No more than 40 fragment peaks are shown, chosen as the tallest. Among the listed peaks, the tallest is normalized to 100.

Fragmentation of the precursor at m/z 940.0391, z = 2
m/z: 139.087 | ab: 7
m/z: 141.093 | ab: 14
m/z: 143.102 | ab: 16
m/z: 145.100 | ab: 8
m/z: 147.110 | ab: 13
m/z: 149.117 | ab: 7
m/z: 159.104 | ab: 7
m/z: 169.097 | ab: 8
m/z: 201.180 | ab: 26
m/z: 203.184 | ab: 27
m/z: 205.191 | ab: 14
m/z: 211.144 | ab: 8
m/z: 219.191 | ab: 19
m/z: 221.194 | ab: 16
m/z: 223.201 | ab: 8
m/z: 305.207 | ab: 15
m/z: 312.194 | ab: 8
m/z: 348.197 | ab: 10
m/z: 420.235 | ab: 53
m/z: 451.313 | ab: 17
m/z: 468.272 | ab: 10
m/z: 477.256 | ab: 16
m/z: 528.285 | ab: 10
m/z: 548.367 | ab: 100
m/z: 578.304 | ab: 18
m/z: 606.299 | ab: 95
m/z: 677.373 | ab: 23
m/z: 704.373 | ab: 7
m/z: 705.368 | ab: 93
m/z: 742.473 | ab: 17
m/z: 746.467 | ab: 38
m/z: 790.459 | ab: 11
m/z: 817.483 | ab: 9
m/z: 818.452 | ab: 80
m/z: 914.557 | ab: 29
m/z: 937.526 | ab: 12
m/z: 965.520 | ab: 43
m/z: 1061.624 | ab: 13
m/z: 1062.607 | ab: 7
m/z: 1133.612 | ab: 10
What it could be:
- [+304.2054]-DGEVIFPAPTPK[+304.2054] (99%)
PTMs: an iTRAQ 8-plex tag on the N-terminus and an iTRAQ 8-plex tag on K12
Molecular formula: C73[13C]14H139N19[15N]2O24
Theoretical neutral mass: 1878.0712 Da
Precursor error: -4.0 ppm
Matched intensity: 70%
Backbone bonds with an ion: 9 of 11
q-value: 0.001
Residues the ladder does not order: P7-A8, P9-T10
What each peak is:
y1 +K[+304.2054] 451.31
y2 +P 548.37
y4 +PT 746.47
y6 +PA 914.56
y7 +F 1061.62
b1 +[+304.2054]-D 420.24
b2 +G 477.26
b3 +E 606.30
b4 +V 705.37
b5 +I 818.45
b6 +F 965.52
b8 +PA 1133.61
a3 578.30
a4 677.37
a5 790.46
a6 937.53
internal-PA 169.10

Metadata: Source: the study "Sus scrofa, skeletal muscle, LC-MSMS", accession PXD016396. The sample originates from Sus scrofa domesticus. Conditions of this sample: run type: fraction series; strain: Duroc x Landrace x Large White crossbred; material: longissimus dorsi skeletal muscle; multiplexed diets: control (1.31% lysine), lysine deficiency (0.83% lysine), lysine rescue, pooled reference; fraction: 12. Protein digestion was performed with trypsin. MS/MS on Orbitrap Fusion, fragmentation by HCD.